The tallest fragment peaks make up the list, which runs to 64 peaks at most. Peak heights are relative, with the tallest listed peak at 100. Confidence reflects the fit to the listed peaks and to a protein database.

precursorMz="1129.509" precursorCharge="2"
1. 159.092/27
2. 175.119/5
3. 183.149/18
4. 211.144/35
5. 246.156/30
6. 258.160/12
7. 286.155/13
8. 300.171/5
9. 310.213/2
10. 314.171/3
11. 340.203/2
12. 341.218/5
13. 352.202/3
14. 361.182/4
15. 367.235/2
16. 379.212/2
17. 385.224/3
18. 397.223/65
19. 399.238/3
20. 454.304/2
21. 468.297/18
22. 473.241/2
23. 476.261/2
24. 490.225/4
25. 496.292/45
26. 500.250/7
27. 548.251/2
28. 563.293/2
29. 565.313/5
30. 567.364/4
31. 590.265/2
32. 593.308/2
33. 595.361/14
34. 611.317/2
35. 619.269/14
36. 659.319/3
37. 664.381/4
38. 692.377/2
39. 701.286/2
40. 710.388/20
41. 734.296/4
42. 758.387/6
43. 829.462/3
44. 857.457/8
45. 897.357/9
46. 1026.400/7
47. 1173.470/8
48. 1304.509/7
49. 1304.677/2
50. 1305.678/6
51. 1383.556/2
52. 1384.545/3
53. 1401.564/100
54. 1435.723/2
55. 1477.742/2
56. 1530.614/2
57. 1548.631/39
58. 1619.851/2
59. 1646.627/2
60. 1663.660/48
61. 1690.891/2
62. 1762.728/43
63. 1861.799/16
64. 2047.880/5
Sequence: PLWVVDFPMFEYDEEDAR - 99%
Elemental formula: C105H144N22O32S
Theoretical neutral mass: 2257.0038 Da
Explained intensity: 91%
Bond coverage: 16 of 17
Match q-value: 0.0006
Protein: Aspartate--tRNA(Asp/Asn) ligase (aspS, Q0KEG8)
Position in protein: 436-453
Neutral mass: 2257.003 Da
Fragment ions:
159.092,imm. W
175.119,y1
183.149,a2
211.144,b2
246.156,y2
258.160,internal WV-CO
286.155,internal WV
300.171,internal LW
314.171,internal VVD
361.182,y3
379.212,b3-H2O
385.224,internal WVV
397.223,b3
399.238,internal LWV
468.297,a4
490.225,y4
496.292,b4
500.250,internal WVVD
567.364,a5
595.361,b5
619.269,y5
692.377,b6-H2O
701.286,y11^2
710.388,b6
734.296,y6
829.462,a7
857.457,b7
897.357,y7
1026.400,y8
1173.470,y9
1304.509,y10
1383.556,y11-H2O
1384.545,y11-NH3
1401.564,y11
1530.614,y12-H2O
1548.631,y12
1646.627,y13-NH3
1663.660,y13
1762.728,y14
1861.799,y15
2047.880,y16

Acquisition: Species sampled: Cupriavidus necator H16. Sample details: strain: H16 (DSM 428); genome: GCA_000009285.2; material: whole cells; setting: chemostat steady state; medium: minimal medium, ammonium limitation (fructose carbon source); dilution rate: 0.25 per hour. Protein cleavage by trypsin. Instrument: Q Exactive HF (fragmentation by HCD).